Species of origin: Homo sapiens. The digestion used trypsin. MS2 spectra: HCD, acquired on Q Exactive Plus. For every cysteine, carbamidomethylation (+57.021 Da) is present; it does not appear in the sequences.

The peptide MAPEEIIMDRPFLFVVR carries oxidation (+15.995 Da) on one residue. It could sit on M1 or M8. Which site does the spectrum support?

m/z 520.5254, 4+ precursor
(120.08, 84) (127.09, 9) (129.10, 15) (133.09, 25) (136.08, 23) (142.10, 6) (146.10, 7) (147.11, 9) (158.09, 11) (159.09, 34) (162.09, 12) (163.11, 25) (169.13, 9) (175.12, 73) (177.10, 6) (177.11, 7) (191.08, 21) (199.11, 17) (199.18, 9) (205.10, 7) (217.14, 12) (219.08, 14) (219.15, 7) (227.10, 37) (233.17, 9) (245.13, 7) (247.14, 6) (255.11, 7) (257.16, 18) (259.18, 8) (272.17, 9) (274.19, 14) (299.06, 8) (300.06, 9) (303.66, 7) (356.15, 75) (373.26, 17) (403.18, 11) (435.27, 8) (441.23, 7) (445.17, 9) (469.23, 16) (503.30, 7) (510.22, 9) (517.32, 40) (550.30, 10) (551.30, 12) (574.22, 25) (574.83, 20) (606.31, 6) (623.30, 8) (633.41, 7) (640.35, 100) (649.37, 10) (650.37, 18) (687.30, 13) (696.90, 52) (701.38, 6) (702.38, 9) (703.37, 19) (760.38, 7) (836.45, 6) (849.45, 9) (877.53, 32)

The modification resides on M1; written in full, M(+15.99)APEEIIMDRPFLFVVR. ion(s): b5 at 574.22, y10(2+) at 640.35 and y11(2+) at 696.90 | fits: M1 | does not fit: M8.

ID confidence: 0.99
Peak assignments: 120.08: imm(F); 158.09: y1-17; 175.12: y1; 191.08: a2; 199.11: internal PE-28; 217.14: internal IM-28; 219.08: b2; 219.15: internal FV-28; 227.10: internal PE; 245.13: internal IM; 247.14: internal FV; 257.16: y2-17; 274.19: y2; 356.15: internal PEE; 373.26: y3; 403.18: internal MDR; 445.17: b4; 469.23: internal PEEI; 503.30: y4-17; 510.22: b5-64; 517.32: y8(2+); 574.22: b5; 574.83: y9(2+); 623.30: b6-64; 633.41: y5; 640.35: y10(2+); 687.30: b6; 696.90: y11(2+); 877.53: y7